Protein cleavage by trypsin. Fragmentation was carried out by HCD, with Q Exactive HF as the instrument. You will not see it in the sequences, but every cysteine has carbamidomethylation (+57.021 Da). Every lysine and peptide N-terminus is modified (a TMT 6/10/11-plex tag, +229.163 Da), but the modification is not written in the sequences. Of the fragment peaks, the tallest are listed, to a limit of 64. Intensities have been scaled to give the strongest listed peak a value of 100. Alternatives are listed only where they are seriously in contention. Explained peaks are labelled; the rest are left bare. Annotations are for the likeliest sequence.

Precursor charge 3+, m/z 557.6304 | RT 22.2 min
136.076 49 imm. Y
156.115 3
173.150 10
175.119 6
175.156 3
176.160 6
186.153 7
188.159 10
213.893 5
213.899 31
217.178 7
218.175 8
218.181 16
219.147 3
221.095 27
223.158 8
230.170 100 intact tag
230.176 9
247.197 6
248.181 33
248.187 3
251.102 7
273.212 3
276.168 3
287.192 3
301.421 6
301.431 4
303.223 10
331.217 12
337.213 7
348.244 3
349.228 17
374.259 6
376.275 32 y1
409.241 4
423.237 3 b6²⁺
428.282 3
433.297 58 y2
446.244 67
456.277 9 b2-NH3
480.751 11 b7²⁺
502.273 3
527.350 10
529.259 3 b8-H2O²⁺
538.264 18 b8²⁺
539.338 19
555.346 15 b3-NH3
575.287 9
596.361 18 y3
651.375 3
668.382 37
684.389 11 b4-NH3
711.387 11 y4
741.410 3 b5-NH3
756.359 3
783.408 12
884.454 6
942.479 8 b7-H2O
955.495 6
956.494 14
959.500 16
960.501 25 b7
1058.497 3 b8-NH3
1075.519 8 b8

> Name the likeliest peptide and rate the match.
RSVEGSDDYGK (0.99)

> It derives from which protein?
Cyclin-dependent kinase 12 (Cdk12, Q14AX6), residues 152 to 162.

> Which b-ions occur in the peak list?
b6, b7 and b8.